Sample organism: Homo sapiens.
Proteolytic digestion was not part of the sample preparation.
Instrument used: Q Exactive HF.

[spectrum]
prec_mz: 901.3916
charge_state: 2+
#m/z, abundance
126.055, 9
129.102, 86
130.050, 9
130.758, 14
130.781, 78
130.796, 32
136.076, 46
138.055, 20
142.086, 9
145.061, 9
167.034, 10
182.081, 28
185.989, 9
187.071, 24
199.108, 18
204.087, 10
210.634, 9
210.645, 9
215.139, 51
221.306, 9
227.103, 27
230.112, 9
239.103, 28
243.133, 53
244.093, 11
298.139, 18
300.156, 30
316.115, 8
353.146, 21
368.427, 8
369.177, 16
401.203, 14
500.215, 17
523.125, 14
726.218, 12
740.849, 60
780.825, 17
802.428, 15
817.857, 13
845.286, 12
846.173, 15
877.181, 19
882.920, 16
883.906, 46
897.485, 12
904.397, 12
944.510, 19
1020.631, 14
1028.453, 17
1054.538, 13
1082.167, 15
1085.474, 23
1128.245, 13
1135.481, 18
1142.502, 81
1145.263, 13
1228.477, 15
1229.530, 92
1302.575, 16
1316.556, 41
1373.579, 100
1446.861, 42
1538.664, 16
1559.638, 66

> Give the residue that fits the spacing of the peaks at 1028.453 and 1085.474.
For a gap of 57.021, the match is glycine (G), with residue mass 57.021.

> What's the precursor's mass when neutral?
The calculation (m/z − 1.00728) × 2 returns 1800.769 Da.

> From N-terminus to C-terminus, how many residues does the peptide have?
21 amino acid residues.

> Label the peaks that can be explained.
1373.579 (y17); 1229.530 (y15); 1142.502 (y14); 1559.638 (y19); 243.133 (b2); 215.139 (a2); 136.076 (imm Y); 1316.556 (y16); 300.156 (b3); 239.103 (y2); 182.081 (y1); 187.071 (int. EG); 1085.474 (y13); 353.146 (y4); 1028.453 (y12); 500.215 (y5); 1302.575 (b16); 244.093 (int. GEG); 145.061 (int. GS); 316.115 (int. EGE)

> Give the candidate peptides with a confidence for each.
LEGEGSSGGGGRGGGSFGGGY (0.99)

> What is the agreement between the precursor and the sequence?
m/z (calc) = 901.3904; error = +1.3 ppm.

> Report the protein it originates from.
Keratin, type I cytoskeletal 10 (KRT10, P13645), residues 453 to 473.